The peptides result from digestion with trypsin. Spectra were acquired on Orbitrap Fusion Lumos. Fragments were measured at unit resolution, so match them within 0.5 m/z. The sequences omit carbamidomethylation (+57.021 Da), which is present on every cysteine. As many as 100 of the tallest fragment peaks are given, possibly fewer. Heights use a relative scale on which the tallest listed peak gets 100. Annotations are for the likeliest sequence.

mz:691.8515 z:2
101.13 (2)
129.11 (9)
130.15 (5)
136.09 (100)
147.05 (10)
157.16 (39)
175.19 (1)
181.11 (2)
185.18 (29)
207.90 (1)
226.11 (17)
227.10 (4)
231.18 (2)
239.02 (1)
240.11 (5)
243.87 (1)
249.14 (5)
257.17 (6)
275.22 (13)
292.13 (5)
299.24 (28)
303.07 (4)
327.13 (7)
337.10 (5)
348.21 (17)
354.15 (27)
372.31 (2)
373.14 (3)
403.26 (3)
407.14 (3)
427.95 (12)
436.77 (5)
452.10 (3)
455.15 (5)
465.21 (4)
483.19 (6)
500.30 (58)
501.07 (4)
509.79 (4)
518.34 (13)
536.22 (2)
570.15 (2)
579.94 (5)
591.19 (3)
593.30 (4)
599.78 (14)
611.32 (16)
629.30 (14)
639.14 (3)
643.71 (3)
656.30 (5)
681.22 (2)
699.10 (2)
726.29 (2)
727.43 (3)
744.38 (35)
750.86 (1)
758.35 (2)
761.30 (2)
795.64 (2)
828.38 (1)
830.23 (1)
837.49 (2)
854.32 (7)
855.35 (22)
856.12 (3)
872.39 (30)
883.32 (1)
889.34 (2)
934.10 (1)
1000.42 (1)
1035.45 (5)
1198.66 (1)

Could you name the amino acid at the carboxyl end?
The residue is lysine (K).

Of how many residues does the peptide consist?
Length: 11 residues.

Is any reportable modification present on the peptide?
None to report.

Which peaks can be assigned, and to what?
129.11 y1-H2O; 136.09 Imm-Y; 147.05 y1; 157.16 a2; 185.18 b2; 257.17 y2-H2O; 275.22 y2; 348.21 b3; 403.26 y3; 427.95 y7-H2O 2+; 436.77 y7 2+; 500.30 y4; 518.34 y8 2+; 599.78 y9 2+; 611.32 y5-H2O or a5; 629.30 y5; 656.30 y10 2+; 727.43 y6-NH3; 744.38 y6; 855.35 a7 or y7-NH3; 872.39 y7; 1035.45 y8

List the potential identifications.
ALYYQDEPQKK - 99%

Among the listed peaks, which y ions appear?
y1, y2, y3, y4, y5, y6, y7, y8, y9 and y10.

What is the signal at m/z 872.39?
Peak m/z 872.39 -> y7: the last 7 residues (QDEPQKK), charge 1+.